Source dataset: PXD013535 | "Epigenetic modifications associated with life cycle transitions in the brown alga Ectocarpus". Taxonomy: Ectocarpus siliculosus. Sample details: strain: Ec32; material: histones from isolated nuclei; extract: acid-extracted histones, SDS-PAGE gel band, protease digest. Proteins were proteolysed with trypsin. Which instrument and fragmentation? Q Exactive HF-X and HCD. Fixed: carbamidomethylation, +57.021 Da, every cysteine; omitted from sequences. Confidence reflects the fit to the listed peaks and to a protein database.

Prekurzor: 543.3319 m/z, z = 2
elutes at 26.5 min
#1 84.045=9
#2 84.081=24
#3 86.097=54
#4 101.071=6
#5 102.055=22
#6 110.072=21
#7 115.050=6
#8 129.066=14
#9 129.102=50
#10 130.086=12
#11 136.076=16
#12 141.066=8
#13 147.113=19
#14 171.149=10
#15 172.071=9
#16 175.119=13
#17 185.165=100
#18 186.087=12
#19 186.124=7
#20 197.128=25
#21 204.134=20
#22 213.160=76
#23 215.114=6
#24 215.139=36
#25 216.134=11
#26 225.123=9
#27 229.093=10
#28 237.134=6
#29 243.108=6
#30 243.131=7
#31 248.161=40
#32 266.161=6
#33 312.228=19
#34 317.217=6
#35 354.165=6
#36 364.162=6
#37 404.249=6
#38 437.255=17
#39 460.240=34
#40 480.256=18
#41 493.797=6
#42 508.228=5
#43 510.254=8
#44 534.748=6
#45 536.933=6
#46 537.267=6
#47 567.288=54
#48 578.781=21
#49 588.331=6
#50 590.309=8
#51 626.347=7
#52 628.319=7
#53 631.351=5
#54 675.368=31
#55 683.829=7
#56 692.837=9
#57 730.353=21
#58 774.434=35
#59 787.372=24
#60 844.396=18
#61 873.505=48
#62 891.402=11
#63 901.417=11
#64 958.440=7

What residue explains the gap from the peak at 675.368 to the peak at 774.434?
The match is valine (V): gap 99.066, residue mass 99.068.

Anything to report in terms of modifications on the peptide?
Negative.

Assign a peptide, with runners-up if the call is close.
{"VIVVSKPDTK": "almost certain"}

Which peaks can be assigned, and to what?
a2+ at 185.165 | b2+ at 213.160 | immonium L/I at 86.097 | y1-H2O+ at 129.102 | y8+ at 873.505 | y2+ at 248.161 | y7+ at 774.434 | y4+ at 460.240 | y6+ at 675.368 | immonium K-NH3 at 84.081 | b3+ at 312.228 | y1+ at 147.113 | y8++ at 437.255 | y1-NH3+ at 130.086 | internal-SK at 216.134 | y9++ at 493.797 | y5+ at 588.331

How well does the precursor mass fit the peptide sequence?
We calculate m/z 543.3319, so the error is 0.0 ppm.

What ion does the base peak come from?
The peak at m/z 185.165 comes from a2+, that is, the first 2 residues (VI), charge 1+, minus CO.

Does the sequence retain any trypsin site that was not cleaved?
There are none.

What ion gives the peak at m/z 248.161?
m/z 248.161 is assigned as y2+, that is, the last 2 residues (TK), charge 1+.